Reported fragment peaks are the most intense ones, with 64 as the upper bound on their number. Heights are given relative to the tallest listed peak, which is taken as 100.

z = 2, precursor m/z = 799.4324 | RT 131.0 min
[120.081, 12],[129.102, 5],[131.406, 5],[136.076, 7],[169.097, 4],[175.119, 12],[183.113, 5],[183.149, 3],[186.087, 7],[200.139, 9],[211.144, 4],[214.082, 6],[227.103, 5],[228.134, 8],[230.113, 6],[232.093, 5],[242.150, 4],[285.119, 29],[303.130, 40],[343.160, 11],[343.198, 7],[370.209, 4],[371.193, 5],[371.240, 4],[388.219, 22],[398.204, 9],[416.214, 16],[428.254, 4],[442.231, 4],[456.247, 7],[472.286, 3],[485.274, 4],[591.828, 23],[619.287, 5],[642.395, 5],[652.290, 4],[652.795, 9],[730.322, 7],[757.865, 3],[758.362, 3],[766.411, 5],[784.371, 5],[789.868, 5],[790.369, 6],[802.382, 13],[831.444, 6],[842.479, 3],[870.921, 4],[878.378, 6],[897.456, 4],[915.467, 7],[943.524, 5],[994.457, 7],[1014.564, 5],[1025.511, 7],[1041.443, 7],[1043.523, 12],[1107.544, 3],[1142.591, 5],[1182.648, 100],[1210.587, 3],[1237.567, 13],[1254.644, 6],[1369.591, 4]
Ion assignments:
169.097  int(PA)
175.119  y1
183.149  int(IP-CO)
211.144  int(IP)
214.082  b3-H2O
232.093  b3
285.119  b4-H2O
303.130  b4
371.193  int(AEGL)
371.240  y3
388.219  a5
398.204  b5-H2O
416.214  b5
472.286  y4
591.828  y12^2
642.395  y6
842.479  y8
943.524  y9
1014.564  y10
1182.648  y12
Shortlist:
#1 SGSAIPAATAEGLTPVR, probability 0.99
Modifications: none
Formula: C68H116N20O24
Intensity explained: 53%
Cleavages seen: 10 of 16
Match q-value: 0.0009
Order not shown by the fragments: S1-S3, P6-A7, A10-E11, G12-L13, P15-V16

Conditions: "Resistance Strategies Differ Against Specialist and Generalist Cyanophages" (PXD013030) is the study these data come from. Recorded for this sample: organism: Synechococcus; treatment: cyanophage infection. Peptides were produced with trypsin as the protease. Recorded with HCD fragmentation (instrument: Q Exactive).